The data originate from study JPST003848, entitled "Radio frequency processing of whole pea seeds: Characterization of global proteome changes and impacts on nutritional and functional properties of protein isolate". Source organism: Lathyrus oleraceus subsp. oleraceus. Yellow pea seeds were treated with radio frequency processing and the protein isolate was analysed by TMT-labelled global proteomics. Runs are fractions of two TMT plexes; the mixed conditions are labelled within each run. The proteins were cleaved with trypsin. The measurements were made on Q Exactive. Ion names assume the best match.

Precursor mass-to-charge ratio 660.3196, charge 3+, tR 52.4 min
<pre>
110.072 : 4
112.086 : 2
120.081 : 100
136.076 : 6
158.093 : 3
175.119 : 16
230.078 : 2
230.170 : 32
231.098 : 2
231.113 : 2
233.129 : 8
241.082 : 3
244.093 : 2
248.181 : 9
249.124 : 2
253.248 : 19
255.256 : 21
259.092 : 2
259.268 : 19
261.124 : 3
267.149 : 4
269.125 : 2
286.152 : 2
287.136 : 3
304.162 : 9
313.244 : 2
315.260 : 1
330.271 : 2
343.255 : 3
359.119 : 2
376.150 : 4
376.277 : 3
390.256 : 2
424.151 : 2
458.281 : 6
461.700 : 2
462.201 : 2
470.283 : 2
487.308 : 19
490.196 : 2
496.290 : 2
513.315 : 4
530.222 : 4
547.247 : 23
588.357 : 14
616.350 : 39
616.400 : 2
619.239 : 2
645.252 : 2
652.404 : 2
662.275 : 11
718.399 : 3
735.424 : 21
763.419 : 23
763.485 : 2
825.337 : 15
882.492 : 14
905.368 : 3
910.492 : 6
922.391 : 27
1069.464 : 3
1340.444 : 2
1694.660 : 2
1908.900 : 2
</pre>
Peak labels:
  175.12 y1
  304.16 y2
  547.25 y4
  662.28 y5
  825.34 y6
  922.39 y7
  461.70 y7++
  1069.46 y8
  487.31 b2
  616.35 b3
  763.42 b4
  910.49 b5
  158.09 y1-NH3
  286.15 y2-H2O
  287.14 y2-NH3
  530.22 y4-NH3
  645.25 y5-NH3
  905.37 y7-NH3
  470.28 b2-NH3
  330.27 a1
  588.36 a3
  735.42 a4
  882.49 a5
  230.08 DN internal
  231.10 EE-CO internal
  233.13 PY-CO internal
  241.08 EE-H2O internal
  244.09 NE internal
  259.09 EE internal
  261.12 PY internal
  359.12 DNE internal
  376.15 PYD internal
  490.20 PYDN internal
  619.24 PYDNE internal
  112.09 imm R-NH3
  120.08 imm F
  136.08 imm Y
  230.17 tag ion
Rank 1: K(tmt)EEFFFPYDNEER
Probability: 75%
Competing matches: (tmt)-KEEFFFPYDNEER (prob. 20%)
Positional isomers that this scan does not fully resolve.
Measured neutral mass: 1977.937 Da